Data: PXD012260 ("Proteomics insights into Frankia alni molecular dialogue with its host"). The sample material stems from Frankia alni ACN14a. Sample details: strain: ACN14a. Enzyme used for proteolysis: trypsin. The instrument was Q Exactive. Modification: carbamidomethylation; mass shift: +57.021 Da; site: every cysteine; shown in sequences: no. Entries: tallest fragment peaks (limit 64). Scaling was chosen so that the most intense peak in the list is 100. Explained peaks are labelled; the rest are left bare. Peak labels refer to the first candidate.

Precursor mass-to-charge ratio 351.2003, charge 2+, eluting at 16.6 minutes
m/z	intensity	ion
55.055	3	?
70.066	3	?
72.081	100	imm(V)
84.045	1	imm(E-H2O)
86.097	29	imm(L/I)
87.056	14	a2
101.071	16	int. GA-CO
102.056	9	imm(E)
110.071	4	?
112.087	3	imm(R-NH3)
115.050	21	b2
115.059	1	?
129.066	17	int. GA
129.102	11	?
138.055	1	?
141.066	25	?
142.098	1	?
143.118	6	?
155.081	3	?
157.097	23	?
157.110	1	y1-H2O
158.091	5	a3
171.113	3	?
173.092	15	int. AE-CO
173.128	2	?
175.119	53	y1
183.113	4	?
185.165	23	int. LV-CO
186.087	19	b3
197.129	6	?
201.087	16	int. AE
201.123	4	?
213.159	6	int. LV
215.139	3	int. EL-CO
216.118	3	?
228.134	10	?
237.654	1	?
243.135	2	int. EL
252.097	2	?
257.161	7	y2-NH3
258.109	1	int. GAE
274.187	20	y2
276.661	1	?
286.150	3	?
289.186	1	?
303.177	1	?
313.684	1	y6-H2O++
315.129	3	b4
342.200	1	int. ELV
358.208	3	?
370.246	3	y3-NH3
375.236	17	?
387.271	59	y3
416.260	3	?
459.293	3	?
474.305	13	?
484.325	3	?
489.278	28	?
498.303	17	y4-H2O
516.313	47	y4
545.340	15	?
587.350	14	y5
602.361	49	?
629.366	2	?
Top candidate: GGAELVR [very high, 99%]
PTMs: none
Explained intensity: 67%
Cleavages seen: 5 of 6
Protein match: Transport associated protein (FRAAL6074, Q0RCX6)
Residues: 109-115
Order not fixed by the main ion series: none